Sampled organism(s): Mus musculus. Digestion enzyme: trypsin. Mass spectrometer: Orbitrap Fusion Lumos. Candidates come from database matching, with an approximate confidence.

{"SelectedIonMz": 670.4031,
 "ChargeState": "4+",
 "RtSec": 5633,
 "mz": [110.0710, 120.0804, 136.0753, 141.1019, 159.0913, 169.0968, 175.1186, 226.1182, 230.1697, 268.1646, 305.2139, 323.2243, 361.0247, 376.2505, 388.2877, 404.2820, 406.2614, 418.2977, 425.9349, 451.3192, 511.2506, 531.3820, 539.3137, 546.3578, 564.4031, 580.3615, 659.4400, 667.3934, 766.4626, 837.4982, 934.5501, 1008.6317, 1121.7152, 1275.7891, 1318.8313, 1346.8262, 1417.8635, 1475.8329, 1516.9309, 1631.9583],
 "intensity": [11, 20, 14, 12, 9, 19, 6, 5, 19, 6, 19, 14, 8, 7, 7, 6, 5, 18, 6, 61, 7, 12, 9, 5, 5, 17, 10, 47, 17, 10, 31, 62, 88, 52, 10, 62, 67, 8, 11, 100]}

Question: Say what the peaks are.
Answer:
ion	m/z
PA-CO internal	141.1019
PA internal	169.0968
PGA internal	226.1182
LPG internal	268.1646
cleaved tag	305.2139
y1	451.3192
PGAAVD internal	511.2506
y2	580.3615
y3	667.3934
y4	766.4626
y5	837.4982
y6	934.5501
b4	1008.6317
b5	1121.7152
b7	1275.7891
a8	1318.8313
b8	1346.8262
b9	1417.8635
b10	1516.9309
b11	1631.9583

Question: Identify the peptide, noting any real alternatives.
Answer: {"[TMTpro]-K[TMTpro]GVN[Deamidated]LPGAAVDLPAVSEK[TMTpro]": 0.95}

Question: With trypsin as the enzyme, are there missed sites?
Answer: Missed cleavages: 1; C-terminal to K1.

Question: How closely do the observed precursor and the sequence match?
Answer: The error is -0.1 ppm relative to the theoretical m/z of 670.4032.